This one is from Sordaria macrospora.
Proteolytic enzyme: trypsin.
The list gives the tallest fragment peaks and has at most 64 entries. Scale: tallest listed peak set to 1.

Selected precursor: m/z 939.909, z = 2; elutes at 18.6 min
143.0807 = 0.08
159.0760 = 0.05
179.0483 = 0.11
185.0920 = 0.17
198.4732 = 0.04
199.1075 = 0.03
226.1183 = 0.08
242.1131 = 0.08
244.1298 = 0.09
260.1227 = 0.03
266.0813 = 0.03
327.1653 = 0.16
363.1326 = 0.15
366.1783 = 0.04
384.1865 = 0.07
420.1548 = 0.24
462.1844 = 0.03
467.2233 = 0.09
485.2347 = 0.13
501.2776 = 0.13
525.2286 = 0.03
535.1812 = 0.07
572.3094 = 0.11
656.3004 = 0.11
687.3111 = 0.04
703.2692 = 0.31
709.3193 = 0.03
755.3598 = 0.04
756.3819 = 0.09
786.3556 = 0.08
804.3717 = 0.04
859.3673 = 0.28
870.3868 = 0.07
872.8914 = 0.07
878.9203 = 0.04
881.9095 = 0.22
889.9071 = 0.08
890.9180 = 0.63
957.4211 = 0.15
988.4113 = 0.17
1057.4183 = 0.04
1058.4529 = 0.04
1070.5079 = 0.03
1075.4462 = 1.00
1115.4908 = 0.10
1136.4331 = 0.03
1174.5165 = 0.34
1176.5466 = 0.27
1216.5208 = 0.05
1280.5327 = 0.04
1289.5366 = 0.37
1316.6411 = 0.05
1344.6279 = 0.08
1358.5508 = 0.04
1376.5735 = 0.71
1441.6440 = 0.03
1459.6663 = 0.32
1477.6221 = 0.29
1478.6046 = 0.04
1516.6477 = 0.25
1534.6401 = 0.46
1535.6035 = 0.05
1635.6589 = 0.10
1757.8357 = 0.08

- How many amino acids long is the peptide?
  Its length is 19 residues.

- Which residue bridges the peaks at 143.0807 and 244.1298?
  Between the peaks lies a gap of 101.0491, matching threonine (T), for which the residue mass is 101.0477.

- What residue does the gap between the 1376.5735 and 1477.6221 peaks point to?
  The distance between the peaks is 101.0486, which fits the residue mass of threonine (T), 101.0477.

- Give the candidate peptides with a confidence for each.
  1. AATTGTSDVSERPADGPSC(+57.02) (prob. 0.99)

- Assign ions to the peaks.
  179.0483 → y1
266.0813 → y2
363.1326 → y3
420.1548 → y4
535.1812 → y5
703.2692 → y7
859.3673 → y8
988.4113 → y9
1075.4462 → y10
1174.5165 → y11
1289.5366 → y12
1376.5735 → y13
1477.6221 → y14
1534.6401 → y15
143.0807 → b2
244.1298 → b3
804.3717 → b9
1176.5466 → b12
1344.6279 → b14
1459.6663 → b15
1358.5508 → y13-18
1516.6477 → y15-18
226.1183 → b3-18
327.1653 → b4-18
384.1865 → b5-18
485.2347 → b6-18
786.3556 → b9-18
1441.6440 → b15-18
1316.6411 → a14
159.0760 → int. TG
185.0920 → int. PS
242.1131 → int. GPS
260.1227 → int. TTG
525.2286 → int. PADGPS

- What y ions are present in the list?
  y1, y2, y3, y4, y5, y7, y8, y9, y10, y11, y12, y13, y14 and y15.